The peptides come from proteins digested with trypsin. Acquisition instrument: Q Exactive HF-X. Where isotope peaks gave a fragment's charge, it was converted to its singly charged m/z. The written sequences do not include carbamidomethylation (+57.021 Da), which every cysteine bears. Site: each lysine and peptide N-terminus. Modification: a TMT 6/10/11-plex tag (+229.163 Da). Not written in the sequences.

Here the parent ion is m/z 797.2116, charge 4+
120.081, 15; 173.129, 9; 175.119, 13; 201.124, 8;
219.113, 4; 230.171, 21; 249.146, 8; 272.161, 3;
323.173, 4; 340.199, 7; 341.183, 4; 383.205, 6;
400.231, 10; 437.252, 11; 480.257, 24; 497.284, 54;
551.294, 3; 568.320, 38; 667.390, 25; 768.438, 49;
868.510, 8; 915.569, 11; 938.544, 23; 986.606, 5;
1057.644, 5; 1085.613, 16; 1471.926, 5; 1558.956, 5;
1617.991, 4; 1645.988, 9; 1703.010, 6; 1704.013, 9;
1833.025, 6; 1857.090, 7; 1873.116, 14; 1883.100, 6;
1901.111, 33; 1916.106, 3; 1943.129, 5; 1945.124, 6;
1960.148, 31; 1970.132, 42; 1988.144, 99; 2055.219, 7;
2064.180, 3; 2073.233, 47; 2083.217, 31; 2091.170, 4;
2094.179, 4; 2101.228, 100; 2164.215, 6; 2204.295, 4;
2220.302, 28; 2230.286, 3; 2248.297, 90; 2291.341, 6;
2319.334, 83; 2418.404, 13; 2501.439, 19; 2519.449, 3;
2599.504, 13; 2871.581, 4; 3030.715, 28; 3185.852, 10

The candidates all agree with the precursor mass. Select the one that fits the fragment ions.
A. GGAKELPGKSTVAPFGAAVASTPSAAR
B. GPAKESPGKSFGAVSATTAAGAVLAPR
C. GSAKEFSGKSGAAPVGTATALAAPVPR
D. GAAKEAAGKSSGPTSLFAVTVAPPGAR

Candidate D, GAAKEAAGKSSGPTSLFAVTVAPPGAR. Matched b and y ion counts: 1 for A, 1 for B, 3 for C and 23 for D.

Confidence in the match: confident
Assignments: 175.119 is y1, 400.231 is y4, 497.284 is y5, 249.146 is y5^2, 568.320 is y6, 667.390 is y7, 768.438 is y8, 938.544 is y10, 1085.613 is y11, 915.569 is b5, 986.606 is b6, 1057.644 is b7, 1471.926 is b9, 1558.956 is b10, 1645.988 is b11, 1703.010 is b12, 1901.111 is b14, 1988.144 is b15, 2101.228 is b16, 2248.297 is b17, 2319.334 is b18, 2418.404 is b19, 2519.449 is b20, 383.205 is y4-17, 480.257 is y5-17, 551.294 is y6-17, 1883.100 is b14-18, 1970.132 is b15-18, 2083.217 is b16-18, 2230.286 is b17-18, 2501.439 is b20-18, 1617.991 is a11, 1873.116 is a14, 1960.148 is a15, 2073.233 is a16, 2220.302 is a17, 2291.341 is a18, 3185.852 is precursor, 173.129 is int. SL-28, 201.124 is int. SL, 219.113 is int. FA, 272.161 is int. AVT, 323.173 is int. APPG, 120.081 is Imm-F, 230.171 is tag ion, 1704.013 is b12 13C